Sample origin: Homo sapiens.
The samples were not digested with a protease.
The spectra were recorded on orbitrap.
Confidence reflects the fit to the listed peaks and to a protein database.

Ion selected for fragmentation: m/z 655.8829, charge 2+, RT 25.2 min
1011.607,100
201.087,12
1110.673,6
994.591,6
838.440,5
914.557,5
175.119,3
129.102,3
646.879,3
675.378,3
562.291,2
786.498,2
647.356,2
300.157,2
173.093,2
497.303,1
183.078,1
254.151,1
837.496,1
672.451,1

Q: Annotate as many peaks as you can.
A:
y1 +R 175.119
y6 672.451
y7 +N 786.498
y9 +GA 914.557
y10 +P 1011.607
y11 +V 1110.673
b2 +EA 201.087
b3 +V 300.157
y10-NH3 994.591
b2-H2O 183.078
a2 173.093
prec-H2O^2 646.879
int(VPG) 254.151

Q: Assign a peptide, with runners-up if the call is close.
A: {"EAVPGANGAIKKR": 0.99}

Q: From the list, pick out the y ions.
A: y1, y6, y7, y9, y10 and y11.

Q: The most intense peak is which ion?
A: For m/z 1011.607, the assignment is y10: the last 10 residues (PGANGAIKKR), charge 1+.

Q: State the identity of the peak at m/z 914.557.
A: The identity of the m/z 914.557 peak is y9: the last 9 residues (GANGAIKKR), charge 1+.

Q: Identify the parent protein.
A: SHC-transforming protein 4 (SHC4, Q6S5L8), residues 227 to 239.